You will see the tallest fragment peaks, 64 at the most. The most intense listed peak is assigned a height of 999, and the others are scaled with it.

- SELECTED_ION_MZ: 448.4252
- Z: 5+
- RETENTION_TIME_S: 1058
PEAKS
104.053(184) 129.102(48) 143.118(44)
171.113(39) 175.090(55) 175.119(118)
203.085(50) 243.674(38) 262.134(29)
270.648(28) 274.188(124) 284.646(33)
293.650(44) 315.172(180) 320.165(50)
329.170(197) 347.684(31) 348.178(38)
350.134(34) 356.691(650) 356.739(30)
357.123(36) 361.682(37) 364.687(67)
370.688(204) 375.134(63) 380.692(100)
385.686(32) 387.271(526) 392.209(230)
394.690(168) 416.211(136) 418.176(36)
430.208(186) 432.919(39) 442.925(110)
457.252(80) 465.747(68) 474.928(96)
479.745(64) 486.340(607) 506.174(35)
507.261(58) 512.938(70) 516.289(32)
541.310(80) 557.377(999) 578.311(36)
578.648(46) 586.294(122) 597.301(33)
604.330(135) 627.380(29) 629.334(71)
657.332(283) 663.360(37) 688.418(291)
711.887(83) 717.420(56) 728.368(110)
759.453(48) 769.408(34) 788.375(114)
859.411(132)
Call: QMDMPVNPC[Propionamide]KEKHLNNIR
Estimated probability: 35%
Fragment annotation:
104.05  imm. M
175.12  y(1)
474.93  y(11)^3
711.89  y(11)^2
512.94  y(12)^3
375.13  b(3)
578.65  y(14)^3 13C
663.36  y(10)^2
578.31  y(14)^3
357.12  b(3)-H2O
506.17  b(4)
516.29  y(4)

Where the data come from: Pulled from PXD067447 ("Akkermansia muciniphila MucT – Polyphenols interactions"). Sample organism: Akkermansia muciniphila ATCC BAA-835. The sample: strain: MucT (ATCC BAA-835); material: cells; medium: basal medium; treatment: vehicle control; time: 12 h. The digestion used trypsin. The mass spectrometer used was Orbitrap Exploris 480, with HCD as the fragmentation method.